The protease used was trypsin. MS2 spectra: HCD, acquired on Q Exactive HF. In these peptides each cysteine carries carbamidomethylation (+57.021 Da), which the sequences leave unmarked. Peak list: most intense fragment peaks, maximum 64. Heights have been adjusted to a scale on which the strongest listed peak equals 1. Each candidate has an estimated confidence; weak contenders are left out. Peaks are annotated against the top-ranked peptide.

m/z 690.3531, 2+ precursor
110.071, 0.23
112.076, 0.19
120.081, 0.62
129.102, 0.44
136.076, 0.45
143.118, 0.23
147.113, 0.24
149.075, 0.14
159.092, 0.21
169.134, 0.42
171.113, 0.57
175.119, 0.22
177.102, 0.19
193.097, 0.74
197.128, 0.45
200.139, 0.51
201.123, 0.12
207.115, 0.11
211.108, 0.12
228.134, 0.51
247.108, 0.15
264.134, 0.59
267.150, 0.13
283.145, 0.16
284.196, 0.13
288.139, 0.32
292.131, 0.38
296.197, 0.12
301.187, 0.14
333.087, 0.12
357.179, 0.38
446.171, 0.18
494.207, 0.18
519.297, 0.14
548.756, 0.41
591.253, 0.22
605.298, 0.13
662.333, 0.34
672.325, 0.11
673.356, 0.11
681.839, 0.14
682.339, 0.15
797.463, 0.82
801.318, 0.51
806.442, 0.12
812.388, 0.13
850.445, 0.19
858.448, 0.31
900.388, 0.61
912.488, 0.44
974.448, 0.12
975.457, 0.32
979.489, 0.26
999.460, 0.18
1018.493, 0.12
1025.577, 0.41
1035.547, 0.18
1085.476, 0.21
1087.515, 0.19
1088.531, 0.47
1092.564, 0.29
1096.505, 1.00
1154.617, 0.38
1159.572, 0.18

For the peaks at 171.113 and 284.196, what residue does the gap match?
The residue matching the gap of 113.083 is leucine or isoleucine (L/I), residue mass 113.084.

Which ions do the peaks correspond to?
175.119 is y1 +R; 801.318 is y6; 900.388 is y7 +V; 999.460 is y8 +V; 1096.505 is y9 +P; 548.756 is y9++; 605.298 is y10++ +L; 171.113 is b2 +VA; 284.196 is b3 +L; 143.118 is a2; 681.839 is parent-NH3++; 296.197 is internal PVV; 136.076 is imm Y; 682.339 is parent-NH3++ isotope

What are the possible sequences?
VALPVVSYESCR
P(correct): 99%

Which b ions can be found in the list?
b2 and b3.

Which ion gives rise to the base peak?
At m/z 1096.505 the ion is y9, which denotes the last 9 residues (PVVSYESCR), charge 1+.

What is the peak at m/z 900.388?
m/z 900.388, ion y7, the last 7 residues (VSYESCR), charge 1+.